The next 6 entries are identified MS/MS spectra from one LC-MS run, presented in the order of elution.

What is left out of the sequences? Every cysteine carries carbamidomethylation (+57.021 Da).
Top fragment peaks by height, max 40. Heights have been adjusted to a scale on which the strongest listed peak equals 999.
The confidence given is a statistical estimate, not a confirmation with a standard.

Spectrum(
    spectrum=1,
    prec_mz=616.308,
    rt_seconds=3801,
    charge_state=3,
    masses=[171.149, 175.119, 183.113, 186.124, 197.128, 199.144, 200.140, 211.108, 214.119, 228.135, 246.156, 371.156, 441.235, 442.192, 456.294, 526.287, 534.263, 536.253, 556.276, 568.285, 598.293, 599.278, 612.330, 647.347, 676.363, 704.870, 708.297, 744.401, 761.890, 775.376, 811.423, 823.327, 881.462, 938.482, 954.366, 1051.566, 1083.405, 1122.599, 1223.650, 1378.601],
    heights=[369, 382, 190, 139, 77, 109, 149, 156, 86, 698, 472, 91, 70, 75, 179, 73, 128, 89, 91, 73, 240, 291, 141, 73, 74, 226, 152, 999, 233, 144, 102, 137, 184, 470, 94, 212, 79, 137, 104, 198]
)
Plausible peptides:
  VVAAKPVVEMDGDEMTR	confident
Matched intensity: 20%
Observed mass: 1845.902 Da
Marked peaks: a2 (171.149), y1 (175.119), b2 (199.144), y4 (536.253), y6 (708.297), y7 (823.327), y8 (954.366), y9 (1083.405), y12 (1378.601)
Probably co-isolated: LNVNGGATALGHPLGASGSR (3+, m/z 617.00): b2 (228.135), y6 (534.263), y7 (647.347), y8 (744.401), y9 (881.462), y10 (938.482), y11 (1051.566), y12 (1122.599), y13 (1223.650)

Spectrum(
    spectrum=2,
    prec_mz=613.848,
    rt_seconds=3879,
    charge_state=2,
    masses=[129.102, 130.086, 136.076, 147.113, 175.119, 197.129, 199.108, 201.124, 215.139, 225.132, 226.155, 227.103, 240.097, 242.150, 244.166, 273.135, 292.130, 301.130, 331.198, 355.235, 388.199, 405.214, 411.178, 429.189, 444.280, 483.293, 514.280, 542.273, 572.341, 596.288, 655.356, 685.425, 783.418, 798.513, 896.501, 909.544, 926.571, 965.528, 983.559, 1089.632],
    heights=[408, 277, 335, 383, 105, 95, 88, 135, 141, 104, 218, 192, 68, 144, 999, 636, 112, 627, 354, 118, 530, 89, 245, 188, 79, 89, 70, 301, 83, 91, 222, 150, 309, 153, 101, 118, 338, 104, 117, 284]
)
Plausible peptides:
  HYQILQISPK	confident
Matched intensity: 83%
Species: Bombyx mori
Observed mass: 1225.681 Da
Marked peaks: y1-H2O (129.102), y1-NH3 (130.086), Imm-Y (136.076), y1 (147.113), int(IS) (201.124), y2-H2O (226.155), int(QI) (242.150), y2 (244.166), a2 (273.135), int(YQ) (292.130), b2 (301.130), y3 (331.198), int(QIL) (355.235), int(YQI) (405.214), b3-H2O (411.178), b3 (429.189), y4 (444.280), int(QILQ) (483.293), a4 (514.280), b4 (542.273), y5 (572.341), b5 (655.356), y6 (685.425), b6 (783.418), y7 (798.513), b7 (896.501), y8-NH3 (909.544), y8 (926.571), b8-H2O (965.528), y9 (1089.632)

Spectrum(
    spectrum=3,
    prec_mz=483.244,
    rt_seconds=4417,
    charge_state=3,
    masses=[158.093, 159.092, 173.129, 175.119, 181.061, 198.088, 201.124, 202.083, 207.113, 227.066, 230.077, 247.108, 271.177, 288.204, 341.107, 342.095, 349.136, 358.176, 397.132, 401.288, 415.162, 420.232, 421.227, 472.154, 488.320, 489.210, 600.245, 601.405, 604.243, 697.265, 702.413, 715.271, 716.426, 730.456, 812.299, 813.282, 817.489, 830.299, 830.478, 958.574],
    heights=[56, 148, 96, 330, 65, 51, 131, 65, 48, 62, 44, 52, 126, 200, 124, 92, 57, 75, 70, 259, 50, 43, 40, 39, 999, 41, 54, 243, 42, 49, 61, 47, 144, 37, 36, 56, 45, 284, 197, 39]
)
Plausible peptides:
  QDDMKNDLSLLR	confident
Matched intensity: 80%
Observed mass: 1446.710 Da
Marked peaks: y1-NH3 (158.093), int(LS-CO) (173.129), y1 (175.119), int(LS) (201.124), int(ND-CO) (202.083), b2-NH3 (227.066), int(ND) (230.077), y2-NH3 (271.177), y2 (288.204), b3-H2O (341.107), b3-NH3 (342.095), int(KND) (358.176), y3 (401.288), b7-H2O++ (415.162), b4-H2O (472.154), y4 (488.320), b5-H2O (600.245), y5 (601.405), b6-NH3 (715.271), y6 (716.426), b7-NH3 (830.299), y7 (830.478), y8 (958.574)

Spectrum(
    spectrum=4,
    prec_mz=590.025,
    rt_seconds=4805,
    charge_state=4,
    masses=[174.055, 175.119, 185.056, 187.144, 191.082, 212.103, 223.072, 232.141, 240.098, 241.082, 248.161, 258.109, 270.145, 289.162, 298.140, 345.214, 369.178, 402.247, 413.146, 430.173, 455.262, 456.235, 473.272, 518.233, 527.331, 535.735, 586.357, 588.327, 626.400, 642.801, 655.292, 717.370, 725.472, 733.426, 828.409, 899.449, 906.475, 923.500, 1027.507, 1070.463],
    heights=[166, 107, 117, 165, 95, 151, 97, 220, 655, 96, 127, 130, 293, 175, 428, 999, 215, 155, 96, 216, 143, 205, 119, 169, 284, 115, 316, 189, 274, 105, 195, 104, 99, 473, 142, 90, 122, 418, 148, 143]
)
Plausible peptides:
  HSLLSHSMLSGSDCQEWLGGR	fairly confident
Matched intensity: 13%
Species: Bombyx mori
Observed mass: 2356.071 Da
Marked peaks: y1 (175.119), y2 (232.141), y3 (289.162), y4 (402.247), y5 (588.327), y6 (717.370), y7-NH3 (828.409)

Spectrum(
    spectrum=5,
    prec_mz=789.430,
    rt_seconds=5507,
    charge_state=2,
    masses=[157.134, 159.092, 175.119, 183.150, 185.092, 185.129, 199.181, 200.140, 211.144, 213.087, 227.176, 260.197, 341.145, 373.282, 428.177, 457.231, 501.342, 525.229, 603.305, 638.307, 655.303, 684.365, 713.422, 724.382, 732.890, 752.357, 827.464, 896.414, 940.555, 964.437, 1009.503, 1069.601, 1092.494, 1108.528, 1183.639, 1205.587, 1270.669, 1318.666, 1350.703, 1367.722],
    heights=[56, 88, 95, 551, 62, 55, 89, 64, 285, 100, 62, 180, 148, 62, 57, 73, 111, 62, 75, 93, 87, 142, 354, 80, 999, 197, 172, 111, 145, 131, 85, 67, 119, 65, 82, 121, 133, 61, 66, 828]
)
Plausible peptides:
  LPPSNELNPDQLLK	confident
Matched intensity: 80%
Species: Bombyx mori
Observed mass: 1576.845 Da
Marked peaks: a2 (183.150), int(PS) (185.092), int(LL-CO) (199.181), b2 (211.144), int(PD) (213.087), int(LL) (227.176), y2 (260.197), int(PDQ) (341.145), y3 (373.282), int(PSNE) (428.177), y4 (501.342), int(PPSNE) (525.229), int(PSNELN) (655.303), y12++ (684.365), y6 (713.422), y13-NH3++ (724.382), y13++ (732.890), y7 (827.464), y8 (940.555), y9 (1069.601), y10 (1183.639), b11 (1205.587), y11 (1270.669), b12 (1318.666), y12-NH3 (1350.703), y12 (1367.722)

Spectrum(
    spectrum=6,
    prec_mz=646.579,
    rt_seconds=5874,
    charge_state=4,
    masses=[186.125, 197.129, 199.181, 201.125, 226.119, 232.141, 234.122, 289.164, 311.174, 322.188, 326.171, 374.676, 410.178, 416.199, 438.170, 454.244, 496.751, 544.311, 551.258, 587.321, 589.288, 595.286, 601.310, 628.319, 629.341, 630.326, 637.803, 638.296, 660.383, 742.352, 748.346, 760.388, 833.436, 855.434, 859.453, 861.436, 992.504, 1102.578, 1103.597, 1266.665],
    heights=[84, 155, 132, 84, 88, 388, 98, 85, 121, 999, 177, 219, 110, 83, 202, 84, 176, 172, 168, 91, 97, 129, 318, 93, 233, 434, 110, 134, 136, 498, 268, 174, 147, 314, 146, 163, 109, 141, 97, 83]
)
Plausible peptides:
  ARPEFM(+15.99)LPVNFYGSVVDTPDGKK	fairly confident
Matched intensity: 26%
Species: Bombyx mori
Observed mass: 2582.287 Da
Marked peaks: int(PVN) (311.174), b6++ (374.676), b4 (454.244), y5 (544.311), b5 (601.310), b6 (748.346), y7 (760.388), a7 (833.436), y8 (859.453), b7 (861.436), y11 (1102.578)

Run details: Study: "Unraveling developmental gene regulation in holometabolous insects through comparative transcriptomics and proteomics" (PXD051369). Biological source: Bombyx mori. Cryo-milled whole animals lysed in LDS/DTT, short NuPAGE gel run, in-gel trypsin digestion, C18 StageTips; 50 cm C18 nanoLC, Orbitrap Exploris 480, positive mode, top-20 DDA; MaxQuant LFQ. Sample conditions: material: whole animal; time: egg, freshly laid (white); stage: egg. Digestion protease: trypsin. Run on Orbitrap Exploris 480, fragmented with HCD.